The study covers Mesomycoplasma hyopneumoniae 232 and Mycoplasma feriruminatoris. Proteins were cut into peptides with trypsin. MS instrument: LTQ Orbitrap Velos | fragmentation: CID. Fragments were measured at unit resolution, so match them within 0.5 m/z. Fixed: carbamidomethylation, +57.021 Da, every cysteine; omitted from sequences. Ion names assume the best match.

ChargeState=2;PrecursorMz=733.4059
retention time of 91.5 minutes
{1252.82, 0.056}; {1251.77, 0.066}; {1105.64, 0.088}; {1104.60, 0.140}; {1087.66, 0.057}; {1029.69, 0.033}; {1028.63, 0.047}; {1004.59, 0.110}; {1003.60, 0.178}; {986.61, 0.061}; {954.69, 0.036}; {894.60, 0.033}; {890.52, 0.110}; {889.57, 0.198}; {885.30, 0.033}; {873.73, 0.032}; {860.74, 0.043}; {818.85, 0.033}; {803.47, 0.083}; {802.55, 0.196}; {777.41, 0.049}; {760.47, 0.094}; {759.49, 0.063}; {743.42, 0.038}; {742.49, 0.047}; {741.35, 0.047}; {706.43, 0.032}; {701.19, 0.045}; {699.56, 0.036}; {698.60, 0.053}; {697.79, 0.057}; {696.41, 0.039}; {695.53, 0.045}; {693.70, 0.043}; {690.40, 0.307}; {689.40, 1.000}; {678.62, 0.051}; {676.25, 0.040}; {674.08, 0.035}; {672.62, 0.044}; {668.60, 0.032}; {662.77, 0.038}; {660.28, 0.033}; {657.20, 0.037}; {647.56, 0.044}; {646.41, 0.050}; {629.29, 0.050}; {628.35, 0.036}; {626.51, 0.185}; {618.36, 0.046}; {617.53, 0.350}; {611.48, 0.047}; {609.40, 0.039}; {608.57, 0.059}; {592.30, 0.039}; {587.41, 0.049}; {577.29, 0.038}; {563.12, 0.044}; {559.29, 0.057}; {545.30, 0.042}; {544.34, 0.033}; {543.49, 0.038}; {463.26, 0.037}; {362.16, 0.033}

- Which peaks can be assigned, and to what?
  362.16 [b3] | 463.26 [b4] | 559.29 [b5-H2O] | 577.29 [b5] | 592.30 [y5] | 617.53 [y11-H2O(2+)] | 626.51 [y11(2+)] | 646.41 [b6-H2O] | 689.40 [y6] | 690.40 [y6 M+1] | 759.49 [b7-H2O] | 760.47 [b7-NH3] | 777.41 [b7] | 802.55 [y7] | 803.47 [y7 M+1] | 889.57 [y8] | 890.52 [y8 M+1] | 986.61 [y9-NH3] | 1003.60 [y9] | 1004.59 [y9 M+1] | 1087.66 [y10-NH3] | 1104.60 [y10] | 1105.64 [y10 M+1] | 1251.77 [y11] | 1252.82 [y11 M+1]

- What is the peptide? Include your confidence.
  #1 TLFTNSLPNFAIK	99%

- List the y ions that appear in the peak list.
  y5, y6, y7, y8, y9, y10 and y11.

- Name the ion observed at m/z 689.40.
  The ion y6 gives the peak at m/z 689.40; it corresponds to the last 6 residues (PNFAIK), charge 1+.

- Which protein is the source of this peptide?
  Uncharacterized protein (mhp279, Q601C3, Mesomycoplasma hyopneumoniae), residues 356 to 368.

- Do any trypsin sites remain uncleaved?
  The peptide contains none.